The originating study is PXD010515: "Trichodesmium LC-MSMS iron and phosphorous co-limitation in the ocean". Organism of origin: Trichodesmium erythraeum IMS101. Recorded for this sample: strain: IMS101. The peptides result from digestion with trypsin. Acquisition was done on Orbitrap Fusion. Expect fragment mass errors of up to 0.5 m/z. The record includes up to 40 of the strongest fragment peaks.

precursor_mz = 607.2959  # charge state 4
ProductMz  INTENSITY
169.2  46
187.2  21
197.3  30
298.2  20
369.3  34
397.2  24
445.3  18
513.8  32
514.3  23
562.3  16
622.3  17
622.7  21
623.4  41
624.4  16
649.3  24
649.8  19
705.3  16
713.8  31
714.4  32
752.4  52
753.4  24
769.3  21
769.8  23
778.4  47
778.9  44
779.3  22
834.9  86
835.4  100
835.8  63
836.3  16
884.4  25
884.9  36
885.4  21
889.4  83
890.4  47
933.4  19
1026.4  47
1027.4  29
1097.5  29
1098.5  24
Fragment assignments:
- 623.4: y5
- 752.4: y6
- 889.4: y7
- 445.3: y7^2
- 1026.4: y8
- 513.8: y8^2
- 1097.5: y9
- 649.3: y11^2
- 713.8: y12^2
- 778.4: y13^2
- 835.4: y14^2
- 884.9: y15^2
- 933.4: y16^2
- 622.7: y16^3
- 562.3: b5
- 397.2: b4-H2O
- 769.3: b14^2 or y13-H2O^2
- 624.4: y5 iso1
- 753.4: y6 iso1
- 890.4: y7 iso1
- 1027.4: y8 iso1
- 1098.5: y9 iso1
ID: EADVFPVLEESLAHHEGEYVR
P(correct): 99%
Close rivals: none
Precursor mass error: -0.2 ppm; Matched intensity: 58%; Protein's organism: Trichodesmium erythraeum; Order not shown by the fragments: E1-F5, S11-L12, G17-R21